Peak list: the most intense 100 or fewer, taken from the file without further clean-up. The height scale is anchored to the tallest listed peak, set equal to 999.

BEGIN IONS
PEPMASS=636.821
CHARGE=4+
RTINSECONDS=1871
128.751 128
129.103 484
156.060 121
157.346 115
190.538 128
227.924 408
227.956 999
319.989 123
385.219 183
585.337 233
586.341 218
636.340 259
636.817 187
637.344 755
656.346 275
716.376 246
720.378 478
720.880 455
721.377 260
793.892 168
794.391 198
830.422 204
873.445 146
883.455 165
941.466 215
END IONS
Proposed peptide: KLLEGEENRLEAGM[+15.9949]QNMSIHTK, probability 90%
Intensity explained: 47%
Bonds covered: 7 of 21
Species: Heterocephalus glaber
Order not fixed by the main ion series: K1-E11, A12-G13, S18-I19, H20-K22
Labelled peaks: 129.103 y1-H2O, 385.219 y3, 585.337 y5, 636.817 precursor^4, 656.346 b11^2, 716.376 y6, 720.378 b13^2, 720.880 b13^2 iso1, 721.377 b13^2 iso2, 793.892 b14^2, 794.391 b14^2 iso1, 830.422 y7

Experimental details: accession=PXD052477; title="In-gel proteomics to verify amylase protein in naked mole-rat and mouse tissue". Species listed for the study: Mus musculus and Heterocephalus glaber. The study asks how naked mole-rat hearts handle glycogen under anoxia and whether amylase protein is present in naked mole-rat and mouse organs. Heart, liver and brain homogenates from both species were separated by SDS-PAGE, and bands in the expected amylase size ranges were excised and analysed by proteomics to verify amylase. The sample: extract: in-gel tryptic digest. Peptides were produced with trypsin as the protease. These are HCD spectra acquired on Orbitrap Exploris 480.